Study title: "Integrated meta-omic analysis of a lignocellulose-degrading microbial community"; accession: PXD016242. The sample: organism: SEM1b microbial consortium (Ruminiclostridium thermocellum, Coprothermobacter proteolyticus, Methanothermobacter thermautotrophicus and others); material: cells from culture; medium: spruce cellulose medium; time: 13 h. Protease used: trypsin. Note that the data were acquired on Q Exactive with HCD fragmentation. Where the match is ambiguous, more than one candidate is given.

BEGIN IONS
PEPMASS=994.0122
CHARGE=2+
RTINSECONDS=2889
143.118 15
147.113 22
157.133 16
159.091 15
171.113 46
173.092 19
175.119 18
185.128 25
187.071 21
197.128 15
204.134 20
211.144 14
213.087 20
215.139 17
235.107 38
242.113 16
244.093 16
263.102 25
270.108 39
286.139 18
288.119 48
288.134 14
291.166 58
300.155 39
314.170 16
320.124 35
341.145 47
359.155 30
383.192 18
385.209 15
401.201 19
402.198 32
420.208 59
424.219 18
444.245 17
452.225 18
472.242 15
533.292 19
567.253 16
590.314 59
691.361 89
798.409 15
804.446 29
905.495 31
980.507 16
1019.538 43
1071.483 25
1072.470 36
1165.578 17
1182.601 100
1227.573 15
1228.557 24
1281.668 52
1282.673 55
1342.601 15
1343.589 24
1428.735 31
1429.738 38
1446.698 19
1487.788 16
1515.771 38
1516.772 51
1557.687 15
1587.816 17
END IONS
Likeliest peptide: IGETASFVYNTITGIQ(+0.98)SGK - 0.90
Modifications: deamidation on Q16; Error: +7.7 ppm; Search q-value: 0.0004; Protein's organism: Acetivibrio thermocellus; Neutral mass: 1986.010 Da; Order not shown by the fragments: I1-G2
Identified fragments: 147.113 (y1), 204.134 (y2), 291.166 (y3), 420.208 (y4), 533.292 (y5), 590.314 (y6), 691.361 (y7), 804.446 (y8), 905.495 (y9), 1019.538 (y10), 1182.601 (y11), 1281.668 (y12), 1428.735 (y13), 1515.771 (y14), 171.113 (b2), 300.155 (b3), 401.201 (b4), 472.242 (b5), 402.198 (y4-H2O), 444.245 (y9-H2O²⁺), 1165.578 (y11-NH3), 383.192 (b4-H2O), 143.118 (a2), 173.092 (internal-TA), 187.071 (internal-GE), 197.128 (internal-TI-H2O), 215.139 (internal-TI), 235.107 (internal-SF), 270.108 (internal-GET-H2O), 288.119 (internal-GET), 359.155 (internal-GETA), 1282.673 (y12 M+1), 1429.738 (y13 M+1), 1516.772 (y14 M+1)